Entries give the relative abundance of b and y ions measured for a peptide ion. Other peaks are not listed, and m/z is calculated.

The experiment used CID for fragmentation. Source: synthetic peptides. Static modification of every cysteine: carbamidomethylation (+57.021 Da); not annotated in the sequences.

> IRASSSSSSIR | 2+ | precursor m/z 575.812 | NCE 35
(175.119;12) <y1>
(270.192;14) <b2>
(288.203;4) <y2>
(341.230;3) <b3>
(345.182;2) <b7^2>
(362.185;1) <y7^2>
(375.235;4) <y3>
(405.701;7) <y8^2>
(428.262;5) <b4>
(462.267;11) <y4>
(488.757;4) <b10^2>
(515.294;7) <b5>
(519.270;13) <y10^2>
(549.299;30) <y5>
(602.326;5) <b6>
(636.331;20) <y6>
(689.358;6) <b7>
(723.363;21) <y7>
(776.390;15) <b8>
(810.395;30) <y8>
(863.422;33) <b9>
(881.432;100) <y9>
(976.506;38) <b10>

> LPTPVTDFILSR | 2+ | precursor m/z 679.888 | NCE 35
(211.144;5) <b2>
(262.151;4) <y2>
(312.192;19) <b3>
(375.235;5) <y3>
(488.319;4) <y4>
(508.313;3) <b5>
(524.295;38) <y9^2>
(574.819;25) <y10^2>
(609.361;3) <b6>
(623.346;26) <y11^2>
(635.388;16) <y5>
(724.388;7) <b7>
(750.414;11) <y6>
(851.462;30) <y7>
(871.456;1) <b8>
(950.531;9) <y8>
(984.540;2) <b9>
(1047.583;100) <y9>
(1148.631;23) <y10>

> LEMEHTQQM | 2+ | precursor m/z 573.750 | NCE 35
(243.134;22) <b2>
(278.117;11) <y2>
(374.174;3) <b3>
(406.175;2) <y3>
(435.195;4) <b7^2>
(452.686;5) <y7^2>
(499.224;100) <b8^2>
(503.217;3) <b4>
(507.223;6) <y4>
(517.208;3) <y8^2>
(640.276;9) <b5>
(644.282;6) <y5>
(741.324;6) <b6>
(773.325;5) <y6>
(869.382;39) <b7>
(904.365;36) <y7>
(997.441;21) <b8>
(1033.408;2) <y8>

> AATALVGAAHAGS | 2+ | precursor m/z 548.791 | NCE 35
(234.108;4) <y3>
(244.129;2) <b3>
(257.124;1) <y6^2>
(285.635;2) <y7^2>
(315.166;5) <b4>
(335.169;1) <y8^2>
(371.167;20) <y4>
(391.711;1) <y9^2>
(427.230;3) <y10^2>
(428.250;25) <b5>
(432.240;16) <b10^2>
(442.204;19) <y5>
(467.759;4) <b11^2>
(477.754;10) <y11^2>
(496.270;45) <b12^2>
(513.242;31) <y6>
(527.319;77) <b6>
(570.263;100) <y7>
(584.340;18) <b7>
(655.377;18) <b8>
(669.331;40) <y8>
(726.414;21) <b9>
(782.416;14) <y9>
(853.453;3) <y10>
(863.473;27) <b10>
(934.510;7) <b11>
(954.500;2) <y11>
(991.532;5) <b12>

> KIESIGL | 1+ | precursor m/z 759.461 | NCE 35
(242.186;2) <b2>
(302.207;3) <y3>
(371.229;14) <b3>
(389.239;2) <y4>
(458.261;8) <b4>
(518.282;8) <y5>
(571.345;100) <b5>
(628.366;26) <b6>
(631.366;5) <y6>

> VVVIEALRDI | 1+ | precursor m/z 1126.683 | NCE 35
(403.230;3) <y3>
(411.297;2) <b4>
(516.314;3) <y4>
(540.339;4) <b5>
(587.351;38) <y5>
(611.376;15) <b6>
(716.394;4) <y6>
(724.460;8) <b7>
(829.478;3) <y7>
(880.561;58) <b8>
(928.546;4) <y8>
(995.588;100) <b9>
(1027.615;2) <y9>

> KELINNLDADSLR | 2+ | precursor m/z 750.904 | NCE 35
(258.145;10) <b2>
(288.203;2) <y2>
(338.667;2) <y6^2>
(371.229;8) <b3>
(375.235;42) <y3>
(484.313;14) <b4>
(490.262;12) <y4>
(506.277;3) <b9^2>
(509.252;2) <y9^2>
(561.299;63) <y5>
(563.791;50) <b10^2>
(598.356;6) <b5>
(607.307;3) <b11^2>
(622.336;5) <y11^2>
(663.849;5) <b12^2>
(676.326;43) <y6>
(686.857;21) <y12^2>
(712.399;6) <b6>
(789.410;25) <y7>
(825.483;8) <b7>
(903.453;33) <y8>
(940.510;43) <b8>
(1011.547;4) <b9>
(1017.496;100) <y9>
(1126.574;35) <b10>
(1130.580;38) <y10>
(1213.606;3) <b11>
(1243.664;35) <y11>
(1326.690;8) <b12>
(1372.707;26) <y12>

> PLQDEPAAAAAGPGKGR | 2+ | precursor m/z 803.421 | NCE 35
(339.203;10) <b3>
(357.206;2) <y8^2>
(454.230;21) <b4>
(512.288;4) <y12^2>
(514.310;10) <y5>
(571.331;20) <y6>
(576.810;4) <y13^2>
(583.272;17) <b5>
(642.368;16) <y7>
(680.325;3) <b6>
(698.352;19) <y15^2>
(713.405;19) <y8>
(751.362;3) <b7>
(754.894;9) <y16^2>
(784.442;19) <y9>
(822.399;3) <b8>
(855.480;10) <y10>
(893.436;5) <b9>
(926.517;4) <y11>
(964.473;5) <b10>
(1023.569;100) <y12>
(1035.510;6) <b11>
(1092.532;3) <b12>
(1152.612;25) <y13>
(1267.639;13) <y14>
(1374.701;3) <b15>
(1395.698;2) <y15>

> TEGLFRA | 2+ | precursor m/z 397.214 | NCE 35
(231.098;51) <b2>
(246.156;3) <y2>
(288.119;8) <b3>
(352.690;11) <b6^2>
(393.224;10) <y3>
(506.309;3) <y4>
(563.330;100) <y5>
(692.373;1) <y6>

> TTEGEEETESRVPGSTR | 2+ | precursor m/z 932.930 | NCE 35
(363.199;3) <y3>
(420.220;2) <y4>
(430.241;20) <y8^2>
(494.762;3) <y9^2>
(517.273;55) <y5>
(518.209;11) <b5>
(545.286;29) <y10^2>
(609.807;28) <y11^2>
(616.341;26) <y6>
(625.263;3) <b11^2>
(647.252;3) <b6>
(674.329;35) <y12^2>
(674.797;6) <b12^2>
(738.850;2) <y13^2>
(751.834;3) <b14^2>
(767.361;100) <y14^2>
(772.442;5) <y7>
(776.294;5) <b7>
(831.882;8) <y15^2>
(845.874;5) <b16^2>
(859.474;32) <y8>
(877.342;8) <b8>
(882.406;2) <y16^2>
(988.517;6) <y9>
(1089.565;9) <y10>
(1218.607;3) <y11>
(1249.518;18) <b11>
(1348.586;22) <b12>
(1533.714;2) <y14>
(1589.693;3) <b15>
(1690.740;6) <b16>

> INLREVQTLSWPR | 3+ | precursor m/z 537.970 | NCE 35
(228.134;9) <b2>
(272.172;13) <y2>
(273.145;4) <y4^2>
(329.687;2) <y5^2>
(341.218;2) <b3>
(363.219;7) <b6^2>
(380.211;7) <y6^2>
(427.248;28) <b7^2>
(444.240;4) <y7^2>
(458.251;33) <y3>
(477.772;26) <b8^2>
(493.775;4) <y8^2>
(497.319;4) <b4>
(545.283;100) <y4>
(577.830;26) <b10^2>
(626.362;7) <b5>
(636.346;9) <y10^2>
(658.367;22) <y5>
(692.888;24) <y11^2>
(725.430;11) <b6>
(749.910;11) <y12^2>
(759.415;30) <y6>
(853.489;9) <b7>
(887.473;2) <y7>
(954.537;11) <b8>

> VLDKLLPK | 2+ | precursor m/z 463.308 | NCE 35
(147.113;6) <y1>
(213.160;17) <b2>
(228.644;1) <b4^2>
(244.166;42) <y2>
(285.186;2) <b5^2>
(299.718;2) <y5^2>
(328.187;7) <b3>
(357.250;27) <y3>
(390.255;2) <b7^2>
(413.773;52) <y7^2>
(456.282;8) <b4>
(470.334;13) <y4>
(569.366;13) <b5>
(598.429;16) <y5>
(682.450;47) <b6>
(713.456;100) <y6>
(779.503;10) <b7>
(826.540;12) <y7>

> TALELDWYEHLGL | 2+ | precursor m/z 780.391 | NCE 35
(286.176;2) <b3>
(415.219;3) <b4>
(439.266;3) <y4>
(516.743;3) <y8^2>
(528.303;4) <b5>
(568.309;4) <y5>
(573.285;2) <y9^2>
(629.791;12) <b10^2>
(637.806;2) <y10^2>
(643.330;7) <b6>
(686.333;5) <b11^2>
(694.348;10) <y11^2>
(714.843;100) <b12^2>
(729.867;3) <y12^2>
(731.372;11) <y6>
(829.409;5) <b7>
(917.452;8) <y7>
(992.472;3) <b8>
(1032.479;13) <y8>
(1121.515;3) <b9>
(1145.563;8) <y9>
(1258.574;4) <b10>
(1274.605;3) <y10>
(1371.658;1) <b11>